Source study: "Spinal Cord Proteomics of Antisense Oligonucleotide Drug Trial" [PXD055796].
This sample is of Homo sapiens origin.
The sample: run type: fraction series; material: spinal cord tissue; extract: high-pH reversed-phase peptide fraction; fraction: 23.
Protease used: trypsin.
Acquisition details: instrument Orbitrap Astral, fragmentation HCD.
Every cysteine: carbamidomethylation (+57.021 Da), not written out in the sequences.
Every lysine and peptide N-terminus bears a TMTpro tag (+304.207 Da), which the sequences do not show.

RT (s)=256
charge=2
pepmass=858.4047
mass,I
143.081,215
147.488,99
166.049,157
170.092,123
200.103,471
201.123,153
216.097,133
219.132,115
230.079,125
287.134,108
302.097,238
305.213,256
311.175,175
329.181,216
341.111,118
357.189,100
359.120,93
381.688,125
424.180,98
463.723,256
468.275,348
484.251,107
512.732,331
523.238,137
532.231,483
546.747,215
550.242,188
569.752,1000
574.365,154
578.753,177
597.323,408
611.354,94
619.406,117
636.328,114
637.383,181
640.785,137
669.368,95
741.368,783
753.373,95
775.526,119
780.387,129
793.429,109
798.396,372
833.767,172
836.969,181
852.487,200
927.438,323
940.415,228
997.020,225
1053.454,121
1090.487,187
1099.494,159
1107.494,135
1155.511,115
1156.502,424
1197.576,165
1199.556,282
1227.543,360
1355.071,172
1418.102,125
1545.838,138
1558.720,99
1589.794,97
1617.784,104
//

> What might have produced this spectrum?
YEGSGEDGGAAAQSL (99%)

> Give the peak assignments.
219.132: y2; 468.275: b1; 597.323: b2; 741.368: b4; 798.396: b5; 927.438: b6; 1099.494: b8; 1156.502: b9; 1227.543: b10; 201.123: y2-H2O; 329.181: y3-H2O; 636.328: b3-H2O; 780.387: b5-H2O; 1199.556: a10; 200.103: internal-GAA; 230.079: internal-DGG; 287.134: internal-AQS; 302.097: internal-GED; 359.120: internal-GEDG; 305.213: cleaved tag

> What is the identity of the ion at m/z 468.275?
Ion: b1. m/z: 468.275. Corresponds to the first residue (Y), charge 1+.

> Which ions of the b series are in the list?
b1, b2, b4, b5, b6, b8, b9 and b10.

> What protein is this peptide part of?
Fructose-bisphosphate aldolase C (ALDOC, P09972), residues 343 to 357.